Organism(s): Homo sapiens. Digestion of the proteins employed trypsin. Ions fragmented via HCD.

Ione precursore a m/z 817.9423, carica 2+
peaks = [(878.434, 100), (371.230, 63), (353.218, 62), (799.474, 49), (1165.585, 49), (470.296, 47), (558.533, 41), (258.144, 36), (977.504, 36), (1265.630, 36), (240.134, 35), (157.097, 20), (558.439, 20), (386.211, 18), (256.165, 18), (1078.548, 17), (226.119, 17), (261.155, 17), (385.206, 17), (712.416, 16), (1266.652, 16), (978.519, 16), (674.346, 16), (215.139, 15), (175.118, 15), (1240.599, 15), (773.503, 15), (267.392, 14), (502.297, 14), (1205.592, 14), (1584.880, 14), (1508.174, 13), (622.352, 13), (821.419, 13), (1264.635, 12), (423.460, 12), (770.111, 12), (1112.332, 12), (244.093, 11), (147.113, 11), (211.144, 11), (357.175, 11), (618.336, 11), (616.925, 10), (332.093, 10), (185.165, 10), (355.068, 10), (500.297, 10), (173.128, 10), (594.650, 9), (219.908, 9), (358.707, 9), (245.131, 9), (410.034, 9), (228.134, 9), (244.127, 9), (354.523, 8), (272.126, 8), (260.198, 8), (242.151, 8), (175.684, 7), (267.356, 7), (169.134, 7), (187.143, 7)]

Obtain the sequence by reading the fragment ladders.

The precursor is at m/z 817.9423, its charge is 2+, and its neutral mass is 1633.870 Da.

y fragments, read from the C-terminus, starting with one water and one proton (19.018):
y1 147.113: +128.095 = K
y2 261.155: +114.042 = N
y4 502.297: +241.142 = a gap (could be L/I + Q, in either order)
y6 674.346: +172.049 = a gap (could be D + G, in either order)
y7 821.419: +147.073 = F
y8 878.434: +57.015 = G
y9 977.504: +99.070 = V
y10 1078.548: +101.044 = T
y11 1165.585: +87.037 = S
Spacing between the final y ion and MH+: 469.29 = an unassigned stretch

b ions read from the N-terminal end; the starting point is a proton (1.007):
b? 157.097: +156.090 = a gap (could be R, or G + V, in either order)
b? 258.144: +101.047 = T
b? 371.230: +113.086 = L/I
b? 470.296: +99.066 = V

What the steps support is {156.090}TLVSTVGF{172.049}{241.142}NK; they leave the rest open. Any L could be I.

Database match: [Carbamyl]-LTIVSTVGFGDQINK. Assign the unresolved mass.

[Carbamyl]-L accounts for the 156.090 gap (calc. 156.090).
GD accounts for the 172.049 gap (calc. 172.048).
QI accounts for the 241.142 gap (calc. 241.143).
Peptide mass: 1633.868 Da (calculated).

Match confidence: 99%
Matched peaks: 878.434 -> y8; 371.230 -> b3; 353.218 -> b3-H2O; 1165.585 -> y11; 470.296 -> b4; 258.144 -> b2; 977.504 -> y9; 240.134 -> b2-H2O; 157.097 -> b1; 1078.548 -> y10; 261.155 -> y2; 674.346 -> y6; 215.139 -> internal TI; 502.297 -> y4; 821.419 -> y7; 244.093 -> internal DQ; 147.113 -> y1; 357.175 -> internal DQI; 228.134 -> internal IN; 244.127 -> y2-NH3; 242.151 -> internal QI; 187.143 -> internal TI-CO